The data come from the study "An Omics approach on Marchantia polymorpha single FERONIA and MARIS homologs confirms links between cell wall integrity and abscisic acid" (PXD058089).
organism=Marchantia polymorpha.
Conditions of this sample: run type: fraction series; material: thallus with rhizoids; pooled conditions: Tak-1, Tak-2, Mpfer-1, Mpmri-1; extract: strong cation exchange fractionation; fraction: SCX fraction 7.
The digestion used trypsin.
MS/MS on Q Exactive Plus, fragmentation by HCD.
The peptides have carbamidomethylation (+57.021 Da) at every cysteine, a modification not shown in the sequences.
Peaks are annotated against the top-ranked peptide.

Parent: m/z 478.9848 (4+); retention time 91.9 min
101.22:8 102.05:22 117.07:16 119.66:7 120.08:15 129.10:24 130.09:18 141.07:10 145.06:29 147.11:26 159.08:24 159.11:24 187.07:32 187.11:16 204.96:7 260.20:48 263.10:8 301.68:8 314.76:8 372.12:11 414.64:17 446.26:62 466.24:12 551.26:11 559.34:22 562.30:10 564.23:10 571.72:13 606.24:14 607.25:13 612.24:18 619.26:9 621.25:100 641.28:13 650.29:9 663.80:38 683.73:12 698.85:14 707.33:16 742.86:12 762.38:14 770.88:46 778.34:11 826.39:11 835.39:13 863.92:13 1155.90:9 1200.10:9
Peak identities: {"y1 +K": 147.11, "y2 +L": 260.20, "y4 +GE": 446.26, "y5 +I": 559.34, "y13^2+": 698.85, "y15^2+ +GS": 770.88, "y16^2+ +E": 835.39, "y17^2+ +G": 863.92, "b2 +VS": 187.11, "y1-18": 129.10, "y1-17": 130.09, "y16-18^2+": 826.39, "a2": 159.11, "immonium E": 102.05}
Putative peptide: VSGEGSGSEVLSNLIGELK plus a calcium ion in place of two protons (+37.947 Da), site not determined, 40%
Neutral mass: 1911.910 Da